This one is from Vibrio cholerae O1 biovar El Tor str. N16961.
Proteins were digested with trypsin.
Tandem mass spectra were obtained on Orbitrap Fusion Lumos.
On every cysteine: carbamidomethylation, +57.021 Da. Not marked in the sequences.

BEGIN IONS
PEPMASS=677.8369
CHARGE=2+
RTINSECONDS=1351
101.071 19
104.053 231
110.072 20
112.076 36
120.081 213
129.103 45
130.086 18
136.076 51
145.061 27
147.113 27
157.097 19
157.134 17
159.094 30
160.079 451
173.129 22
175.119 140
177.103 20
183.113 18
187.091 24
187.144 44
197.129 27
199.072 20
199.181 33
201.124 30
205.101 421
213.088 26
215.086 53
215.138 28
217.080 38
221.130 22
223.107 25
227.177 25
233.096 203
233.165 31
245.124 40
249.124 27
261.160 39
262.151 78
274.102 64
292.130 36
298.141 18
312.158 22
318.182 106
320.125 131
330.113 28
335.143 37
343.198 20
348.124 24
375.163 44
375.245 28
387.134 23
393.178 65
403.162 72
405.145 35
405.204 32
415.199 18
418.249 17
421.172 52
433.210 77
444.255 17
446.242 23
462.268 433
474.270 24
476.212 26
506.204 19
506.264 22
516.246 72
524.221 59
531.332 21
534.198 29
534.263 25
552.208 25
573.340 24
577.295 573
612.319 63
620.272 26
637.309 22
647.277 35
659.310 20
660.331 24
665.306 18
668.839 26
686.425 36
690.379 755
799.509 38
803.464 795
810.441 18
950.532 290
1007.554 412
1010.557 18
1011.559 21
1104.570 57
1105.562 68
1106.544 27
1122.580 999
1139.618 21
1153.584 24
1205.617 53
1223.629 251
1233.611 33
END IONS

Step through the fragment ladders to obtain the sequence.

Given a precursor m/z of 677.8369 and a charge of 2+, the neutral mass equals 1353.659 Da.

y series, read from the C-terminus, starting from water plus a proton (19.018):
y1 175.119: +156.101 = R
y2 262.151: +87.032 = S
y4 462.268: +200.117 = a gap that could be L/I + S, or T + V
y5 577.295: +115.027 = D
y6 690.379: +113.084 = L/I
y7 803.464: +113.085 = L/I
y8 950.532: +147.068 = F
y9 1007.554: +57.022 = G
y10 1122.580: +115.026 = maybe D
y11 1223.629: +101.049 = T
Mass difference, last y ion to MH+: 131.04 = M

b ladder as read from the N-terminus, with a proton (1.007) as the base:
b2 233.096: +232.089 = a gap that could be M + T
b3 348.124: +115.028 = maybe D
b4 405.145: +57.021 = G
b5 552.208: +147.063 = F

Sequence with mass gaps: MT[115.028 Da]GFLLD[200.117 Da]SR. Leu and Ile weigh the same, so both are written L.

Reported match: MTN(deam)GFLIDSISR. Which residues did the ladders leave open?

115.028 Da is N(deam), whose residues add up to 115.027.
200.117 Da is SI, whose residues add up to 200.116.
Peptide mass: 1353.660 Da (calculated).

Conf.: 99%
Peak labels:
- imm M, 104.053
- imm F, 120.081
- int SI-CO, 173.129
- y1, 175.119
- int SI-H2O, 183.113
- int TN(deam)-H2O, 199.072
- int LI-CO, 199.181
- int SI, 201.124
- a2, 205.101
- b2-H2O, 215.086
- int TN(deam), 217.080
- int LI, 227.177
- b2, 233.096
- int FL-CO, 233.165
- y2-NH3, 245.124
- int FL, 261.160
- y2, 262.151
- int TN(deam)G, 274.102
- int GFL, 318.182
- a3, 320.125
- b3-H2O, 330.113
- b3, 348.124
- b4-H2O, 387.134
- b4, 405.145
- int TN(deam)GF, 421.172
- int N(deam)GFL, 433.210
- y4-H2O, 444.255
- y4, 462.268
- a5, 524.221
- b5-H2O, 534.198
- b5, 552.208
- y5, 577.295
- y11(2+), 612.319
- precursor-H2O(2+), 668.839
- y6, 690.379
- y7, 803.464
- y8, 950.532
- y9, 1007.554
- y10-H2O, 1104.570
- y10-NH3, 1105.562
- y10, 1122.580
- y11-H2O, 1205.617
- y11, 1223.629